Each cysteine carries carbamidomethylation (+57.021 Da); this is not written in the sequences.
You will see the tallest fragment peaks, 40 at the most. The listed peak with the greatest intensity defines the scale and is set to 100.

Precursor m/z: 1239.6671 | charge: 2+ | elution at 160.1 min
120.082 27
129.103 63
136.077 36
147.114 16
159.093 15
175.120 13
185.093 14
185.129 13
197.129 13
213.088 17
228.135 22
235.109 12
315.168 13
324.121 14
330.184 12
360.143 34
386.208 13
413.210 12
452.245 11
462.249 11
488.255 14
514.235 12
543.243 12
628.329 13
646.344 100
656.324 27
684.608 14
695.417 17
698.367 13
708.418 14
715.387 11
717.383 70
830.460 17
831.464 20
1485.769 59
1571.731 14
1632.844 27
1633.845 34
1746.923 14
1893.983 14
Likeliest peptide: LASNISFLFPETTNIIAPSLDSK
Estimated confidence: probable
Other candidates: -
Modifications: none
Molecular formula: C113H180N26O36
Monoisotopic mass: 2477.3054 Da
Precursor error: +5.8 ppm
Source protein: Ssz1p (SSZ1, Q5A678)
Location: 343-365
Measured neutral mass: 2477.320 Da
Order taken from the database: L1-A2, S3-N4, I5-L8, P10-I15, P18-S19, L20-S22
Annotation: imm. F 120.082, y1-H2O 129.103, y1 147.114, PS internal 185.093, b2 185.129, NI internal 228.135, SF internal 235.109, SNI internal 315.168, b4 386.208, y4 462.249, PETTN internal 543.243, y6-H2O 628.329, y6 646.344, PETTNI internal 656.324, b7-H2O 715.387, y7 717.383, y8 830.460, y14 1485.769, y15 1632.844, y15 M+1 1633.845

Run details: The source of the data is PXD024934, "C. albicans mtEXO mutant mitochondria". The sample was taken from Candida albicans. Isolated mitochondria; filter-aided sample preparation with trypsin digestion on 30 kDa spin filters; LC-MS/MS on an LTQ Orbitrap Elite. Experimental condition: material: isolated mitochondria; extract: FASP trypsin digest. Protein digestion was performed with trypsin. The instrument in this experiment was LTQ Orbitrap Elite; ions were fragmented by HCD.